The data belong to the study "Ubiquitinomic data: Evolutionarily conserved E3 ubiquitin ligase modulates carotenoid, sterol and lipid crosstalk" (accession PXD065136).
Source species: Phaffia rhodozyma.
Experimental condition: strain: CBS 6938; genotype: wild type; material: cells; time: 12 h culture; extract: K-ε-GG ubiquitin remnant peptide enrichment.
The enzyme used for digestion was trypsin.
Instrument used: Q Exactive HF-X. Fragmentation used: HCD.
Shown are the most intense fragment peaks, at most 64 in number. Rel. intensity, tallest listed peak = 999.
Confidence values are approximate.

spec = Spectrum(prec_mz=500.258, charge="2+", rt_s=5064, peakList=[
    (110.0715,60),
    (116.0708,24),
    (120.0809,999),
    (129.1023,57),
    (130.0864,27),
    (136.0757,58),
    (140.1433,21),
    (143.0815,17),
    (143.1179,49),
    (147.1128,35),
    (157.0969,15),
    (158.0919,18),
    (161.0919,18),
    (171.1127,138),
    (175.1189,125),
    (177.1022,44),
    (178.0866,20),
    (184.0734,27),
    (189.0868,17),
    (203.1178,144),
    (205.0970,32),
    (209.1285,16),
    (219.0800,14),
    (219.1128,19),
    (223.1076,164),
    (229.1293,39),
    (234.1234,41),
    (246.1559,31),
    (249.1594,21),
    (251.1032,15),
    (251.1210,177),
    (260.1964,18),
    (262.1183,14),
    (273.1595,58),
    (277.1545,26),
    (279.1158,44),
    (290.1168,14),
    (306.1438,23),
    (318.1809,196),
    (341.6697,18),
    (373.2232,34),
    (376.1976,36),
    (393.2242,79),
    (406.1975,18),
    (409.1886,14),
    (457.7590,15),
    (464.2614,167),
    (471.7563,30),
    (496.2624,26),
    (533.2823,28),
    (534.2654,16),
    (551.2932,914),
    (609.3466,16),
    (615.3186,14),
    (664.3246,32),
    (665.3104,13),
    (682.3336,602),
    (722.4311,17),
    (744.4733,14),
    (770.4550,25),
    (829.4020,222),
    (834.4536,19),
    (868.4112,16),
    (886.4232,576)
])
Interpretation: LGFMSAFAR
Match confidence: secure, 99%
Next best: none found
Elemental formula: C46H70N12O11S | Calculated mass: 998.5008 Da | Share of listed intensity explained: 81% | Bond coverage: 8 of 8 | Protein match: dihydrolipoyllysine-residue succinyltransferase (A0A0F7SFI2) | Protein positions: 260-268 | Stretches of unproven order: none
Interpreted peaks:
120.0809  Imm-F
143.1179  a2+
158.0919  y1-NH3+
171.1127  b2+
175.1189  y1+
177.1022  internal-GF-CO
205.0970  internal-GF
219.0800  internal-MS
219.1128  internal-AF
229.1293  y2-NH3+
246.1559  y2+
251.1210  internal-FM-CO
279.1158  internal-FM
290.1168  internal-MSA
306.1438  internal-SAF
318.1809  b3+
341.6697  y6++
376.1976  y3-NH3+
393.2242  y3+
406.1975  y7-H2O++
464.2614  y4+
533.2823  y5-H2O+
534.2654  y5-NH3+
551.2932  y5+
664.3246  y6-H2O+
665.3104  y6-NH3+
682.3336  y6+
829.4020  y7+
868.4112  y8-H2O+
886.4232  y8+